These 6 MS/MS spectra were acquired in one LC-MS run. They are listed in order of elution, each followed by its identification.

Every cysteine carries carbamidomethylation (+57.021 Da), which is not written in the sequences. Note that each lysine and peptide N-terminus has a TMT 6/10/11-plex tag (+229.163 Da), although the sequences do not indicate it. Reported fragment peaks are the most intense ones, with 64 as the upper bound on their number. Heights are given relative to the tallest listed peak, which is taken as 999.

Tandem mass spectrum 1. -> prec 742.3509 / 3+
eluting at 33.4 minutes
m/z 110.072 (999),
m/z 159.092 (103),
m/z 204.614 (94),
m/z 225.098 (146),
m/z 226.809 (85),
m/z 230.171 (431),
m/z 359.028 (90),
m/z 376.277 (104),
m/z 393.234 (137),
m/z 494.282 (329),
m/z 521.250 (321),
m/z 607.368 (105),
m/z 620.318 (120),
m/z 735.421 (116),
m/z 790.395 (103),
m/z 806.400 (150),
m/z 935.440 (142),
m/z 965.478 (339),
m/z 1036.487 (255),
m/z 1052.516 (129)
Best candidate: YTIQDDSHTEWVSCVR, almost certain, 99%
Mods: only the fixed ones | Explained intensity: 89% | Bond coverage: 11 of 15
Interpreted peaks: imm H 110.072, imm W 159.092, internal-SH 225.098, cleaved tag 230.171, b_1 393.234, b_2 494.282, y_4 521.250, b_3 607.368, y_5 620.318, b_4 735.421, y_6 806.400, y_7 935.440, b_6 965.478, y_8 1036.487, b_7 1052.516

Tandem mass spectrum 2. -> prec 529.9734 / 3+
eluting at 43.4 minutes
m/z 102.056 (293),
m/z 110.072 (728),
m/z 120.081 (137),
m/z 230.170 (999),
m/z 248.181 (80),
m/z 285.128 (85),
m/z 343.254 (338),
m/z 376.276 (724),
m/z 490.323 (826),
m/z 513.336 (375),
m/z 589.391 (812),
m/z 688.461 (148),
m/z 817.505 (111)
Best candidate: LFVVEEEHK, almost certain, 99%
Mods: only the fixed ones | Explained intensity: 97% | Bond coverage: 7 of 8
Interpreted peaks: imm E 102.056, imm H 110.072, imm F 120.081, cleaved tag 230.170, b_1 343.254, y_1 376.276, b_2 490.323, y_2 513.336, b_3 589.391, b_4 688.461, b_5 817.505

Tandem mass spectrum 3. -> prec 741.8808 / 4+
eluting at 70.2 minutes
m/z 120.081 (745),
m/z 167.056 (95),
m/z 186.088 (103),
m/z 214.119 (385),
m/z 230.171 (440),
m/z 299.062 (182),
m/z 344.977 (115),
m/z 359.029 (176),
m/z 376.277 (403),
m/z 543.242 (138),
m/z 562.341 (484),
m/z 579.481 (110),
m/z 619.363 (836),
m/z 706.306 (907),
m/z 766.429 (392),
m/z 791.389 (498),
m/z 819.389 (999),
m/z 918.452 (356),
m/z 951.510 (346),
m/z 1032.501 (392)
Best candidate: GSDCGIVNVNIPTSGAEIGGAFGGEK, highly likely, 90%
Mods: only the fixed ones | Explained intensity: 92% | Bond coverage: 9 of 25
Interpreted peaks: imm F 120.081, internal-GGA 186.088, internal-VN 214.119, cleaved tag 230.171, y_1 376.277, internal-PTSGAE 543.242, y_3 562.341, y_4 619.363, b_5 706.306, y_5 766.429, a_6 791.389, b_6 819.389, b_7 918.452, y_8 951.510, b_8 1032.501

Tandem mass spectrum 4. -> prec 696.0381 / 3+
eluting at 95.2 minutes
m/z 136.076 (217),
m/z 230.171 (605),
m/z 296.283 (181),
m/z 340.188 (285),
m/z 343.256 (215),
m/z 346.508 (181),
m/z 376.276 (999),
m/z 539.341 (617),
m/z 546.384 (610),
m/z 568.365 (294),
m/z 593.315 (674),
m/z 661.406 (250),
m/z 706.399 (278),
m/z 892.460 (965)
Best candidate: DFTLADLQEYDGLK, highly likely, 90%
Mods: only the fixed ones | Explained intensity: 72% | Bond coverage: 6 of 13
Interpreted peaks: imm Y 136.076, cleaved tag 230.171, y_1 376.276, y_3 546.384, b_3 593.315, y_4 661.406, b_4 706.399, b_6 892.460

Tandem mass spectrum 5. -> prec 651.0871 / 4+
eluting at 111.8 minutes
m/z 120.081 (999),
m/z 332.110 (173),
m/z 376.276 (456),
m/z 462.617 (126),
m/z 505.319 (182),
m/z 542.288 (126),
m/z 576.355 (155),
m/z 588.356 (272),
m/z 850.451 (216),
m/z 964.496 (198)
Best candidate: SGTIFDNFLITDDVEEAEK, highly likely, 90%
Mods: only the fixed ones | Explained intensity: 91% | Bond coverage: 6 of 18
Interpreted peaks: imm F 120.081, internal-TDD 332.110, y_1 376.276, y_2 505.319, y_3 576.355, b_4 588.356, b_6 850.451, b_7 964.496

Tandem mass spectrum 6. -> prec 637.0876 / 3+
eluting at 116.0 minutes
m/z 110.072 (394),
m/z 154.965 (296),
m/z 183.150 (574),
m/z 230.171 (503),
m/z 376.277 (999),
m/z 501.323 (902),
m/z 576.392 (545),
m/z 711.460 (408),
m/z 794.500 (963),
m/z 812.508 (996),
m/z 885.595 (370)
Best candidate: LSAPLTVLPLVSIK, highly likely, 90%
Mods: only the fixed ones | Explained intensity: 82% | Bond coverage: 6 of 13
Interpreted peaks: cleaved tag 230.171, y_1 376.277, b_3 501.323, y_3 576.392, b_5 711.460, b_6-18 794.500, b_6 812.508, y_6 885.595

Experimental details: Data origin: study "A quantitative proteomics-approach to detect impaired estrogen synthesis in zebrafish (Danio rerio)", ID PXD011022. Biological source: Danio rerio. The sample: material: liver; time: 21 days exposure. Protease used: trypsin. Spectra were acquired on Q Exactive.